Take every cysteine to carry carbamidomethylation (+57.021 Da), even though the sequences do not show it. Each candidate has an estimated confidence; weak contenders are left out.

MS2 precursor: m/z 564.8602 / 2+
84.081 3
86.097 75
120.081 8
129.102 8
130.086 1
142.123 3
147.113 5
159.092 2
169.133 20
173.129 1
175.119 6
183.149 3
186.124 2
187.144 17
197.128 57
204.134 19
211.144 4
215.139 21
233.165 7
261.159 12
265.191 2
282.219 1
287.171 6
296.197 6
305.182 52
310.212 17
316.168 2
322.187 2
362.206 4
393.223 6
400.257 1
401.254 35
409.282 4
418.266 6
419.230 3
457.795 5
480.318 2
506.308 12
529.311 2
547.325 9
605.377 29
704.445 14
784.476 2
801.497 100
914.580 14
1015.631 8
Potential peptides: {"ITLPVVLAFR": "99%"}
Theoretical neutral mass: 1127.7067 Da; Intensity explained: 72%; Precursor neutral mass: 1127.706 Da
Assigned peaks: 86.097 -> L/I immonium, 120.081 -> F immonium, 175.119 -> y1, 183.149 -> internal LP-28, 187.144 -> a2, 197.128 -> b2-18, 211.144 -> internal LP, 215.139 -> b2, 296.197 -> internal PVV, 310.212 -> b3-18, 322.187 -> y2, 393.223 -> y3, 401.254 -> y7^2+, 409.282 -> internal LPVV, 457.795 -> y8^2+, 480.318 -> internal PVVLA, 506.308 -> y4, 605.377 -> y5, 704.445 -> y6, 784.476 -> y7-17, 801.497 -> y7, 914.580 -> y8, 1015.631 -> y9

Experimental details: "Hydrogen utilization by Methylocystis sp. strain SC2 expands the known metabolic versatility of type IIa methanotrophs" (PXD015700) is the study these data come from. The sample derives from Methylocystis hydrogenophila. Sample conditions: strain: SC2; material: cells. The peptides come from proteins digested with trypsin. The measurements were made on Q Exactive.